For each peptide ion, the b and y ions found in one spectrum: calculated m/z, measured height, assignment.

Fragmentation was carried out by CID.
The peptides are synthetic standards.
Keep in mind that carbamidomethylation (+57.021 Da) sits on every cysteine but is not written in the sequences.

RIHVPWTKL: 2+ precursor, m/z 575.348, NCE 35
1018.594 <2> (b(8))
993.588 <1> (y(8))
890.500 <13> (b(7))
880.504 <1> (y(7))
789.452 <11> (b(6))
743.445 <5> (y(6))
644.377 <27> (y(5))
603.373 <2> (b(5))
547.324 <11> (y(4))
509.801 <100> (b(8)^2+)
506.320 <55> (b(4))
497.298 <4> (y(8)^2+)
445.753 <4> (b(7)^2+)
407.251 <5> (b(3))
395.230 <4> (b(6)^2+)
372.226 <2> (y(6)^2+)
361.245 <5> (y(3))
302.190 <1> (b(5)^2+)
274.166 <1> (y(4)^2+)
270.192 <3> (b(2))
260.197 <7> (y(2))
253.664 <1> (b(4)^2+)

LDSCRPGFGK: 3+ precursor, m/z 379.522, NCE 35
821.409 <1> (y(7))
786.356 <1> (b(7))
661.378 <1> (y(6))
632.282 <1> (b(5))
512.237 <100> (y(9)^2+)
505.277 <10> (y(5))
495.727 <3> (b(9)^2+)
476.181 <1> (b(4))
467.216 <1> (b(8)^2+)
411.208 <8> (y(7)^2+)
408.224 <1> (y(4))
393.682 <1> (b(7)^2+)
351.203 <1> (y(3))
331.193 <4> (y(6)^2+)
316.150 <1> (b(3))
229.118 <40> (b(2))
204.616 <1> (y(4)^2+)
204.134 <1> (y(2))
176.105 <1> (y(3)^2+)
147.113 <1> (y(1))

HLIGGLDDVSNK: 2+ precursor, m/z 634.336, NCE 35
1130.605 <12> (y(11))
1121.559 <3> (b(11))
1017.521 <100> (y(10))
1007.516 <3> (b(10))
920.484 <9> (b(9))
904.437 <53> (y(9))
847.416 <8> (y(8))
821.415 <16> (b(8))
790.394 <2> (y(7))
706.388 <7> (b(7))
677.310 <4> (y(6))
591.361 <4> (b(6))
565.806 <2> (y(11)^2+)
562.283 <10> (y(5))
561.283 <1> (b(11)^2+)
509.264 <1> (y(10)^2+)
504.261 <1> (b(10)^2+)
478.277 <2> (b(5))
460.745 <1> (b(9)^2+)
452.722 <1> (y(9)^2+)
447.256 <16> (y(4))
424.211 <1> (y(8)^2+)
421.256 <2> (b(4))
411.211 <1> (b(8)^2+)
364.234 <10> (b(3))
353.698 <1> (b(7)^2+)
348.188 <5> (y(3))
296.184 <1> (b(6)^2+)
261.156 <2> (y(2))
251.150 <44> (b(2))

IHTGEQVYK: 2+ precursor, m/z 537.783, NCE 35
961.474 <1> (y(8))
928.452 <7> (b(8))
824.415 <100> (y(7))
765.389 <5> (b(7))
723.367 <23> (y(6))
666.346 <3> (y(5))
666.321 <3> (b(6))
538.262 <1> (b(5))
481.241 <46> (y(8)^2+)
464.730 <5> (b(8)^2+)
412.711 <1> (y(7)^2+)
409.245 <2> (y(3))
409.219 <2> (b(4))
383.198 <1> (b(7)^2+)
362.187 <1> (y(6)^2+)
352.198 <9> (b(3))
310.176 <4> (y(2))
269.155 <2> (y(4)^2+)
251.150 <47> (b(2))
205.113 <1> (b(4)^2+)

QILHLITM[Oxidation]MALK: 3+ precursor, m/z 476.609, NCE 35
1168.622 <1> (b(10))
936.526 <2> (y(8))
823.442 <10> (y(7))
819.509 <1> (b(7))
718.461 <1> (b(6))
710.358 <100> (y(6))
650.380 <7> (y(11)^2+)
641.357 <4> (b(11)^2+)
609.310 <21> (y(5))
605.377 <5> (b(5))
593.838 <35> (y(10)^2+)
549.296 <1> (b(9)^2+)
537.296 <8> (y(9)^2+)
492.293 <3> (b(4))
468.766 <8> (y(8)^2+)
462.274 <8> (y(4))
412.224 <5> (y(7)^2+)
410.258 <13> (b(7)^2+)
359.734 <12> (b(6)^2+)
355.682 <25> (y(6)^2+)
331.234 <3> (y(3))
305.159 <4> (y(5)^2+)
303.192 <4> (b(5)^2+)
260.197 <3> (y(2))
242.150 <4> (b(2))
166.121 <1> (y(3)^2+)
147.113 <3> (y(1))

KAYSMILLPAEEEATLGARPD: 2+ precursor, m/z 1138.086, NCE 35
1912.969 <1> (y(18))
1888.973 <1> (b(18))
1825.936 <1> (y(17))
1817.935 <1> (b(17))
1760.914 <2> (b(16))
1694.896 <4> (y(16))
1647.830 <1> (b(15))
1581.812 <13> (y(15))
1546.782 <1> (b(14))
1475.745 <1> (b(13))
1468.728 <20> (y(14))
1355.644 <100> (y(13))
1346.702 <1> (b(12))
1258.591 <2> (y(12))
1217.660 <1> (b(11))
1187.554 <2> (y(11))
1088.617 <1> (b(10))
1074.038 <1> (y(20)^2+)
1071.567 <1> (b(20)^2+)
1058.511 <3> (y(10))
1038.520 <1> (y(19)^2+)
1023.040 <8> (b(19)^2+)
1017.580 <1> (b(9))
929.469 <2> (y(9))
920.527 <54> (b(8))
913.472 <1> (y(17)^2+)
909.471 <1> (b(17)^2+)
880.961 <1> (b(16)^2+)
824.419 <1> (b(15)^2+)
807.443 <15> (b(7))
800.426 <3> (y(8))
791.410 <1> (y(15)^2+)
738.376 <1> (b(13)^2+)
734.868 <1> (y(14)^2+)
729.389 <2> (y(7))
694.359 <8> (b(6))
678.326 <1> (y(13)^2+)
628.341 <1> (y(6))
609.334 <1> (b(11)^2+)
594.281 <1> (y(11)^2+)
581.275 <2> (b(5))
515.257 <3> (y(5))
458.236 <1> (y(4))
450.235 <1> (b(4))
387.199 <1> (y(3))
363.203 <1> (b(3))

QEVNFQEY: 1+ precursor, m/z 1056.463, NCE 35
928.405 <2> (y(7))
875.389 <100> (b(7))
799.362 <29> (y(6))
746.347 <48> (b(6))
700.294 <24> (y(5))
618.288 <50> (b(5))
586.251 <14> (y(4))
471.220 <11> (b(4))
439.182 <19> (y(3))
357.177 <6> (b(3))
311.124 <1> (y(2))

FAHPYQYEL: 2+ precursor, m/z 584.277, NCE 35
1036.452 <31> (b(8))
1020.479 <1> (y(8))
949.441 <1> (y(7))
907.410 <25> (b(7))
812.383 <5> (y(6))
744.346 <23> (b(6))
715.330 <1> (y(5))
616.288 <3> (b(5))
552.266 <7> (y(4))
518.730 <100> (b(8)^2+)
510.743 <12> (y(8)^2+)
475.224 <1> (y(7)^2+)
454.208 <8> (b(7)^2+)
453.224 <1> (b(4))
424.208 <9> (y(3))
372.677 <1> (b(6)^2+)
356.172 <6> (b(3))
308.648 <1> (b(5)^2+)
261.145 <4> (y(2))
227.116 <1> (b(4)^2+)
219.113 <1> (b(2))